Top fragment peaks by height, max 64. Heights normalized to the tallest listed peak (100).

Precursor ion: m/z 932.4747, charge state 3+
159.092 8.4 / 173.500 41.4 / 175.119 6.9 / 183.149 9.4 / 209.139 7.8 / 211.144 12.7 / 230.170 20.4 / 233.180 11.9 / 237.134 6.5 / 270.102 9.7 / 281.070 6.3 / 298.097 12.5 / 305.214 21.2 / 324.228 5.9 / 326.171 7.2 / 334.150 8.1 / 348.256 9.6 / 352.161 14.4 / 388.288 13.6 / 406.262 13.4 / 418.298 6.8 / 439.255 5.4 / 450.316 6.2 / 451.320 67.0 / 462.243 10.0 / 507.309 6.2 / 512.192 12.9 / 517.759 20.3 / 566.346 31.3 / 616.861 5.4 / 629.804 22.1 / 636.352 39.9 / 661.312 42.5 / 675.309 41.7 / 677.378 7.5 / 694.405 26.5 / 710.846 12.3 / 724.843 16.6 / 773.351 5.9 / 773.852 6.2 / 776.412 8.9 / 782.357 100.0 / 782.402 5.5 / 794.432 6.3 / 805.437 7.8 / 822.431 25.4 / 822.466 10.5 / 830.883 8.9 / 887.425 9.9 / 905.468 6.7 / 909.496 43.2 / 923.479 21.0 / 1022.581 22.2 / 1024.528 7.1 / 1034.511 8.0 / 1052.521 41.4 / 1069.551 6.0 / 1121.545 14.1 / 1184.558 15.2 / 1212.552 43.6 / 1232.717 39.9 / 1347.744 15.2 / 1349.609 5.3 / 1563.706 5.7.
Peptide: [TMTpro]-TTEWTEC[Carbamidomethyl]HVDPLLSQQDK[TMTpro] (confidence 99%)
Modified residues: a TMTpro tag on the N-terminus, carbamidomethylation on C7 and a TMTpro tag on K18
Precursor mass error: -2.5 ppm
Bonds covered: 17 of 17
Peak assignments: imm. W (159.092), internal PL-CO (183.149), internal HV-CO (209.139), internal PL (211.144), internal HV (237.134), internal C[Carbamidomethyl]H-CO (270.102), internal C[Carbamidomethyl]H (298.097), intact tag (305.214), internal PLL (324.228), internal DPL (326.171), internal HVD (352.161), b1 (406.262), internal DPLL (439.255), y1 (451.320), b2 (507.309), internal C[Carbamidomethyl]HVD (512.192), y2 (566.346), y8(2+) (616.861), b3 (636.352), b8(2+) (675.309), y3-NH3 (677.378), y3 (694.405), b9(2+) (724.843), b10-H2O(2+) (773.351), b10-H2O(2+)+i (773.852), b10(2+) (782.357), a4 (794.432), y4-NH3 (805.437), b4 (822.431), y4 (822.466), b11(2+) (830.883), b12(2+) (887.425), b5-H2O (905.468), y5 (909.496), b5 (923.479), y6 (1022.581), a6 (1024.528), b6-H2O (1034.511), b6 (1052.521), a7 (1184.558), b7 (1212.552), y8 (1232.717), y9 (1347.744), b8 (1349.609), b10 (1563.706)

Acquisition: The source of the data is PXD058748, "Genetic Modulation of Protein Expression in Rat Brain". Source species: Rattus norvegicus. Proteins were cut into peptides with trypsin. Instrument and fragmentation method: Orbitrap Fusion, HCD.